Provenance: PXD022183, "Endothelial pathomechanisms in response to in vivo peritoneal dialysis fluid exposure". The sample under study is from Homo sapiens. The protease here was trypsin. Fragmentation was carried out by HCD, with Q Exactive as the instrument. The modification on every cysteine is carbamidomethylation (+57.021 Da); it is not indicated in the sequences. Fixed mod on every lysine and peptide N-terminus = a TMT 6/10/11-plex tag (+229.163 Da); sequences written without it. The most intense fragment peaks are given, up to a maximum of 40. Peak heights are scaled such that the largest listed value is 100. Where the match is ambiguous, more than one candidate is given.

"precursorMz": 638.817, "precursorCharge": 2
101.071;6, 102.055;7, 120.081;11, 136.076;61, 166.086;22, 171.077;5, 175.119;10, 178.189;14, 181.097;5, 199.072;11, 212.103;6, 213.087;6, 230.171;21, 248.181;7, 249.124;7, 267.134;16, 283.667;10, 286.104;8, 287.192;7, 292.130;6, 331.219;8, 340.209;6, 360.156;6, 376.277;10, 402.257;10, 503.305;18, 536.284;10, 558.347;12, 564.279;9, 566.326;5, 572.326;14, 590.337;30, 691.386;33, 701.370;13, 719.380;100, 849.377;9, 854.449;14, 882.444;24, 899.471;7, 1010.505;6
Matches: {"TATSEYQTF": 0.99}
Mods: only the fixed ones
Formula: C54[13C]4H86N11[15N]O20
Bond coverage: 8 of 8
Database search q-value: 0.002
Specificity: one end was not made by the enzyme
Annotated peaks: 719.380 b5+, 136.076 imm(Y), 691.386 a5+, 590.337 b4+, 882.444 b6+, 166.086 y1+, 230.171 intact tag, 503.305 b3+, 267.134 y2+, 854.449 a6+, 572.326 b4-H2O+, 701.370 b5-H2O+, 120.081 imm(F), 402.257 b2+, 331.219 b1+, 249.124 y2-H2O+, 102.055 imm(E), 1010.505 b7+, 101.071 imm(Q), 292.130 int(YQ)